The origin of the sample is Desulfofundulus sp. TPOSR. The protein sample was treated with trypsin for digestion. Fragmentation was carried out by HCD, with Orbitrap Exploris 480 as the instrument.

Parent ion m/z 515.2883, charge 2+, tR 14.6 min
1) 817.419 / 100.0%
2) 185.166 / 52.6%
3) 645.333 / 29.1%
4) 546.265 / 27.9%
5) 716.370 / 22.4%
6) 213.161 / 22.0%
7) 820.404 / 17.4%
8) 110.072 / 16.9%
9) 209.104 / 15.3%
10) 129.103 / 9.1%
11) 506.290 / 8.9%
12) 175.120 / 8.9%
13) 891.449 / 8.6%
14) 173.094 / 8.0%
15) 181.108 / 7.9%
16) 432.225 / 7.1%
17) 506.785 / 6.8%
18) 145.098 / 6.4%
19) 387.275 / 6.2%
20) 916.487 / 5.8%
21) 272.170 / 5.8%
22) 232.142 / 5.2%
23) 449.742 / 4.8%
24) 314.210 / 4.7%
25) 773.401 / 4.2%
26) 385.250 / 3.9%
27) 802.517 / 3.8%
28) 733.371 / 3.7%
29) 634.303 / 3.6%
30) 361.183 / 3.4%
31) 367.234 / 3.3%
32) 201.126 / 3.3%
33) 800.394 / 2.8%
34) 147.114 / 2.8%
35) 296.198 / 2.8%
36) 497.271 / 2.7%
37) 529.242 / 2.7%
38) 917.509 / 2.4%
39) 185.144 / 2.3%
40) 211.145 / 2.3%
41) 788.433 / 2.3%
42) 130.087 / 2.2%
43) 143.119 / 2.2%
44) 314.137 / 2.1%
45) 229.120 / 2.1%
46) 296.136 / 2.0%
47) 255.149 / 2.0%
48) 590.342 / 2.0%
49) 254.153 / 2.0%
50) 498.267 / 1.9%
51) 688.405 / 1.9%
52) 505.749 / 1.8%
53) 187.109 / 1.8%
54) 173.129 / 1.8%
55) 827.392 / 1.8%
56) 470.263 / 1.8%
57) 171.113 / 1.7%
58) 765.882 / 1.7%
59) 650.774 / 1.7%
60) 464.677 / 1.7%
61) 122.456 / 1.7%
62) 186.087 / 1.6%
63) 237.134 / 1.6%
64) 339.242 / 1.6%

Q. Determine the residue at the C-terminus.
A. Arginine [R].

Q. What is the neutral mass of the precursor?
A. 1028.562 Da, from (m/z − 1.00728) × 2.

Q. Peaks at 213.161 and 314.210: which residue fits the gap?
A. Subtraction gives 101.049, which matches the residue mass of threonine (T) (101.048).

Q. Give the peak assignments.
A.
internal AV-CO: 143.119
internal TA-CO: 145.098
internal AV: 171.113
internal TA: 173.094
internal VT-CO: 173.129
y1: 175.120
a2: 185.166
internal NA: 186.087
internal VT: 201.126
b2: 213.161
y2: 232.142
b3-H2O: 296.198
b3: 314.210
y3: 361.183
b4-H2O: 367.234
b4: 385.250
y4: 432.225
y9-H2O²⁺: 449.742
parent-H2O²⁺: 506.290
y5-NH3: 529.242
y5: 546.265
y6: 645.333
y7: 716.370
y8-NH3: 800.394
y8: 817.419
y9: 916.487

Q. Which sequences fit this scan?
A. {"LVTAVNAEGR": "99%"}

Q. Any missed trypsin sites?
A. Missed cleavages: none.

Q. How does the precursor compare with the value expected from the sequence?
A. The deviation from the calculated m/z of 515.2880 is +0.6 ppm.

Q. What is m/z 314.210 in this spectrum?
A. The ion observed at m/z 314.210 is b3. It represents the first 3 residues (LVT), charge 1+.

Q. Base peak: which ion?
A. m/z 817.419 is assigned as y8, that is, the last 8 residues (TAVNAEGR), charge 1+.